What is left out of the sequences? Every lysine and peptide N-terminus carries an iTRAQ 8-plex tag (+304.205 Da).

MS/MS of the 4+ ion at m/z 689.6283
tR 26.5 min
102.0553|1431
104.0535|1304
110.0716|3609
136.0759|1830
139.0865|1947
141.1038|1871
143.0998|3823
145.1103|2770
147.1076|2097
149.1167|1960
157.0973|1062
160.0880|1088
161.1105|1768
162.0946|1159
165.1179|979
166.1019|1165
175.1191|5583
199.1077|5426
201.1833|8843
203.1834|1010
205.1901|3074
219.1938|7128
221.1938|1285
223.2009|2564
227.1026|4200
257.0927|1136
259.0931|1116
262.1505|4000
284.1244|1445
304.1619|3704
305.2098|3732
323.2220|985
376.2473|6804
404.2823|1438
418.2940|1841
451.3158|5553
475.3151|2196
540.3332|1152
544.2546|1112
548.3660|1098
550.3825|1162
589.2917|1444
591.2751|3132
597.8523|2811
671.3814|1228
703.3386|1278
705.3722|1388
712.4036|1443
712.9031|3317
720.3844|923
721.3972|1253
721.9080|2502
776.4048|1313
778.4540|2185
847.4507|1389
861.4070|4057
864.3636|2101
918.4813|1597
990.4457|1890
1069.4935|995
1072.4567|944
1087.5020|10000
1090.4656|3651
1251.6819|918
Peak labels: y1 +R at 175.1191 | y2 +E at 304.1619 | y5 +GVE at 589.2917 | y6 +N at 703.3386 | y8 +GT at 861.4070 | y9 +E at 990.4457 | y10 +P at 1087.5020 | y10²⁺ at 544.2546 | b1 +A at 376.2473 | b2 +V at 475.3151 | b5²⁺ +GKD at 540.3332 | b6²⁺ +D at 597.8523 | b7²⁺ +F at 671.3814 | b8²⁺ +T at 721.9080 | b9²⁺ +L at 778.4540 | y10-H2O at 1069.4935 | b8-H2O²⁺ at 712.9031 | int. PEG at 284.1244 | int. GKDD at 720.3844 | immonium E at 102.0553
Sequences that fit: {"AVGKDDFTLIPEGTNGVEER": 0.90}
Mods: only the fixed ones | Molecular formula: C106[13C]14H195N31[15N]2O40 | Monoisotopic mass: 2754.4649 Da | Backbone bonds with an ion: 14 of 19 | Order not shown by the fragments: G3-D5, G13-T14, G16-E18

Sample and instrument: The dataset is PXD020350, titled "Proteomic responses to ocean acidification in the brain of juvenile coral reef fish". Taxon: Acanthochromis polyacanthus. The study examines how elevated CO2 (short-term, long-term developmental and inter-generational exposure) affects the brain proteome of 5-week-old juvenile spiny damselfish whose parents were either behaviourally sensitive or tolerant to elevated CO2. Pools of three brains per treatment and parental phenotype were labelled with iTRAQ 8-plex, giving two experiments (two family lines) each mixing four CO2 treatments for two parental phenotypes. Sample details: material: whole brain; time: juvenile, 5 weeks old; extract: protein, tryptic peptides, SCX fractionated; mixed channels: control and elevated CO2 (short-term, long-term, inter-generational) for sensitive and tolerant parental phenotypes. Peptides were produced with trypsin as the protease. Run on Q Exactive HF.